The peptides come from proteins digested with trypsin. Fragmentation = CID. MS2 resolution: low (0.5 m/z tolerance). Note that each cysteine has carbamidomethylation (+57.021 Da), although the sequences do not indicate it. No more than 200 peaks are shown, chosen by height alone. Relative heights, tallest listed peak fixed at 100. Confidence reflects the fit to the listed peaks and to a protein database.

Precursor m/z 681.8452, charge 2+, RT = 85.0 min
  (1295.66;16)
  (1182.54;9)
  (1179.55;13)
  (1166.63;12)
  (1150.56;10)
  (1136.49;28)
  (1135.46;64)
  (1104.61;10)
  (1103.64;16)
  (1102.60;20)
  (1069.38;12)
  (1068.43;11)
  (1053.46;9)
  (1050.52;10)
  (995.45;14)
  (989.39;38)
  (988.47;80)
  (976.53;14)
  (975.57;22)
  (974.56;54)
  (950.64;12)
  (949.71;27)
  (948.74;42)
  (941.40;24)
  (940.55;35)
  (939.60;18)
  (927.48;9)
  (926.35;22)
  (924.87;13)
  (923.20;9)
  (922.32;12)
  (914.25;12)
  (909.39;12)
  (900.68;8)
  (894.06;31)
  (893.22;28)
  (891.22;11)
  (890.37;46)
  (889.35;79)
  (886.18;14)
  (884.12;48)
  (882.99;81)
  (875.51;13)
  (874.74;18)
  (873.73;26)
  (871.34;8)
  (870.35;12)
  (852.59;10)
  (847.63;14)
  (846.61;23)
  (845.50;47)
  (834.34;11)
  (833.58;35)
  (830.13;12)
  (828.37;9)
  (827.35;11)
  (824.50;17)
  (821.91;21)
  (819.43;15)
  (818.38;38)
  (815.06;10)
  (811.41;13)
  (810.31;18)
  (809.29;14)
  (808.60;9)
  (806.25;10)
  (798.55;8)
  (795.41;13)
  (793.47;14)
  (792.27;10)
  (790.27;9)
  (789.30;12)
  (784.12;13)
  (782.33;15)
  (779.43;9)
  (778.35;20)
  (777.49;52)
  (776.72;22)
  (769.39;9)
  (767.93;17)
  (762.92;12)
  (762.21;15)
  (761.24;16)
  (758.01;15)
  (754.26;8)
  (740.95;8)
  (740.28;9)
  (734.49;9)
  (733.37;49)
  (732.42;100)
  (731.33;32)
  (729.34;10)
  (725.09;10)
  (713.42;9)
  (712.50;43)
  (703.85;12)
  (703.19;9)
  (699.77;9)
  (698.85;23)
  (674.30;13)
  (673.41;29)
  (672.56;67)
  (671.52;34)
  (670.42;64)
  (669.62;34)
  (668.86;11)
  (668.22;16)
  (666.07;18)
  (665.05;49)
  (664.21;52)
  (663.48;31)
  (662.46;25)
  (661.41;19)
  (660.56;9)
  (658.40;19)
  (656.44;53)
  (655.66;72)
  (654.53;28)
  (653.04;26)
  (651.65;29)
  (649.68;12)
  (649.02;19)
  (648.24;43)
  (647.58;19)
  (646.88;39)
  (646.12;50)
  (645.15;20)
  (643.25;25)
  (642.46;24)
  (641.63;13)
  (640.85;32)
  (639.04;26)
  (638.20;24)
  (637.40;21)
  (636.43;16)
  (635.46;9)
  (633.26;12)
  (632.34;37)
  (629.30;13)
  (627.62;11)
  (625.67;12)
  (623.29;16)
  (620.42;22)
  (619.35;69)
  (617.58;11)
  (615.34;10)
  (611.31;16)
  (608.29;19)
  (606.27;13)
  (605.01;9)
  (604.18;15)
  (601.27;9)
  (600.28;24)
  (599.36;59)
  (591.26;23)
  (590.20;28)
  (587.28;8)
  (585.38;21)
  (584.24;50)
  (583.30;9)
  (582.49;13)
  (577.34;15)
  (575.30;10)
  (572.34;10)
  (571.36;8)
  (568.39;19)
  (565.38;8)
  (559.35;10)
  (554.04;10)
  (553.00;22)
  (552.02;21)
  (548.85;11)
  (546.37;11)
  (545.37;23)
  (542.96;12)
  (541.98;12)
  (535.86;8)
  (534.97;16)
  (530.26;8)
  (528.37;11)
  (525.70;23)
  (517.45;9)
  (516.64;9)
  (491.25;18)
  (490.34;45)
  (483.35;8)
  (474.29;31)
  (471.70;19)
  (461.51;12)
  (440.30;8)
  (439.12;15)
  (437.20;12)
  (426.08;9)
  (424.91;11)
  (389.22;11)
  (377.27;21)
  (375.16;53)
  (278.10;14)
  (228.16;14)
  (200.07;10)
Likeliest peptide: NLFVASFFFDR
Match probability: 99%
PTMs: none
Formula: C67H91N15O16
Cleavages seen: 7 of 10
Residues whose order the peaks leave open: N1-L2, F9-R11
Peak assignments: {"437.20": "y3", "584.24": "y4", "731.33": "y5", "818.38": "y6", "889.35": "y7", "988.47": "y8", "1135.46": "y9", "228.16": "b2", "375.16": "b3", "474.29": "b4", "545.37": "b5", "632.34": "b6", "926.35": "b8", "909.39": "b8-17", "200.07": "a2", "672.56": "p-18^2", "585.38": "y4 M+1", "633.26": "b6 M+1", "819.43": "y6 M+1", "890.37": "y7 M+1", "927.48": "b8 M+1", "989.39": "y8 M+1", "1136.49": "y9 M+1"}